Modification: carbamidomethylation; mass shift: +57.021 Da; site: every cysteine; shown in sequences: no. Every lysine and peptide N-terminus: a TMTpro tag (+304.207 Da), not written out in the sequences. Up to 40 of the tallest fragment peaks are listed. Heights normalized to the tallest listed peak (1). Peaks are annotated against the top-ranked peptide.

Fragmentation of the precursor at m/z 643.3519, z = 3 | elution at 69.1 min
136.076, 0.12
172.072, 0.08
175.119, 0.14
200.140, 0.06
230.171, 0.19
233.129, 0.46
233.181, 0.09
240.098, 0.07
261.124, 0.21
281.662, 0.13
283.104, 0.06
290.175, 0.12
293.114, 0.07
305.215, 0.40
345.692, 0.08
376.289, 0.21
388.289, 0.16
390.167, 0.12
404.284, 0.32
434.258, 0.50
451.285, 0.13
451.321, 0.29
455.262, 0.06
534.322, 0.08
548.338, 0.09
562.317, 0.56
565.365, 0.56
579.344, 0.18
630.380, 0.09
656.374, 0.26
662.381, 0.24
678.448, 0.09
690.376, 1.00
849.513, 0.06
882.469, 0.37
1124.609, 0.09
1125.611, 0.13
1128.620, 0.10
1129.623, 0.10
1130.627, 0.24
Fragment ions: immonium Y 136.076; GN internal 172.072; PY-CO internal 233.129; PY internal 261.124; YE internal 293.114; tag ion 305.215; PYE internal 390.167; b1 434.258; y1 451.321; a2 534.322; y2-NH3 548.338; b2 562.317; y2 565.365; a3 662.381; y3 678.448; b3 690.376; y5 849.513
Candidate: EQQPYEGNINK
Chance of being right: 99%
Alternatives: none
Mods: only the fixed ones
Monoisotopic mass: 1927.0296 Da
Error: +2.2 ppm
Backbone bonds with an ion: 7 of 10
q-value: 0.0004
Stretches of unproven order: P4-E6, G7-N8

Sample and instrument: The sample was obtained from Rattus norvegicus. The sample: material: whole brain. Digestion of the proteins employed trypsin. Spectra were recorded on Orbitrap Fusion using HCD fragmentation.